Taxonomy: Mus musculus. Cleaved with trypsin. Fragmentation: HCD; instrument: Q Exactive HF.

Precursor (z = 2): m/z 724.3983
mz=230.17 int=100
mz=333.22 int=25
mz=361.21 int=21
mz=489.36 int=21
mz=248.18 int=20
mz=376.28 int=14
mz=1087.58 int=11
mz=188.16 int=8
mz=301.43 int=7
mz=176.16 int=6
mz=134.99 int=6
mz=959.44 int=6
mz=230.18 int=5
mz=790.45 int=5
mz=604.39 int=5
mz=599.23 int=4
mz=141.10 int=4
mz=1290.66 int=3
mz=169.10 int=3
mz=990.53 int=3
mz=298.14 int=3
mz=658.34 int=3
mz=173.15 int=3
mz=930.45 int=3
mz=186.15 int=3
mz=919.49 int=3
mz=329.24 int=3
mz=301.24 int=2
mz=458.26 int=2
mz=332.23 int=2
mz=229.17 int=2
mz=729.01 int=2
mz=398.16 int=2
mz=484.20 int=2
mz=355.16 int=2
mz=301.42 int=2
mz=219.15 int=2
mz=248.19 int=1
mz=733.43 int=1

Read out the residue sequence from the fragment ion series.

Converting the precursor at m/z 724.3983 (2+) to neutral mass gives 1446.782 Da.

Stepping through the y ions from the C-terminus, beginning from water plus a proton (19.018):
y1 376.28: +357.26 = K(+229.16)
y2 489.36: +113.08 = L/I
y3 604.39: +115.03 = D
y4 733.43: +129.04 = E
y5 790.45: +57.02 = G
y6 919.49: +129.04 = E
y7 990.53: +71.04 = A
y8 1087.58: +97.05 = P
What is left from the last y ion to MH+: 360.21 = M with the terminal +229.16

From a start of one proton (1.007), the b ions read from the N-terminal end:
b1 361.21: +360.20 = M with the terminal +229.16
b2 458.26: +97.05 = P
b4 658.34: +200.08 = a gap (could be A + E, in either order)
b? 959.44: +301.10 = a gap (could be D + W, in either order)
Taking water and the last b ion from MH+ leaves 470.34 = a gap (could be K(+229.16) + L/I, in either order)

[TMT6plex]-MPAEGEDLK[TMT6plex] is the matched peptide, and its calculated mass is 1446.779 Da. Note that the steps do not separate L from I.

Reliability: near certain, 99%
Fragment matches: whole tag at 230.17, PAE internal at 298.14, a1 at 333.22, PAEG internal at 355.16, b1 at 361.21, y1 at 376.28, b2 at 458.26, PAEGE internal at 484.20, y2 at 489.36, PAEGED internal at 599.23, y3 at 604.39, b4 at 658.34, y4 at 733.43, y5 at 790.45, y6 at 919.49, b7 at 959.44, y7 at 990.53, y8 at 1087.58